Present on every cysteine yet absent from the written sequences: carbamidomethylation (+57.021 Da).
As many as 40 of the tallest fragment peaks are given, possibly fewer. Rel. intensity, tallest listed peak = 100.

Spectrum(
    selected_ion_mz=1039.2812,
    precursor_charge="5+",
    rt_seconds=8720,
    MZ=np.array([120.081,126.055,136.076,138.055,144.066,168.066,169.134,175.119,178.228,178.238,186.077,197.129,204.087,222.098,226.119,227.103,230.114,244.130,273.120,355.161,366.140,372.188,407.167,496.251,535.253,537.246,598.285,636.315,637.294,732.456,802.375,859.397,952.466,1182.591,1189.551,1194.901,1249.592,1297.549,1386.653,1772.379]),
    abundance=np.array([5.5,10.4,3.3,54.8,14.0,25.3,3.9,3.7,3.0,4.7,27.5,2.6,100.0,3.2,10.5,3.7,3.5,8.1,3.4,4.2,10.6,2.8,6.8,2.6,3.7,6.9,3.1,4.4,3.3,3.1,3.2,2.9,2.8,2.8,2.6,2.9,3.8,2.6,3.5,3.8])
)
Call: no confident match
Precursor neutral mass: 5191.370 Da

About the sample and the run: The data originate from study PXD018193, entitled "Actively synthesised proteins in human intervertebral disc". organism=Homo sapiens. Experimental condition: material: annulus fibrosus; clinical group: adolescent idiopathic scoliosis (young, non-degenerated); treatment: ex vivo explant culture with heavy arginine and lysine in hypoxia (1% oxygen); time: 7 days; medium: arginine- and lysine-free alpha-MEM with 10% dialysed FBS, Arg6 and Lys4. Protease used: trypsin. The peptide ions were fragmented by HCD; the mass spectrometer was Orbitrap Fusion Lumos.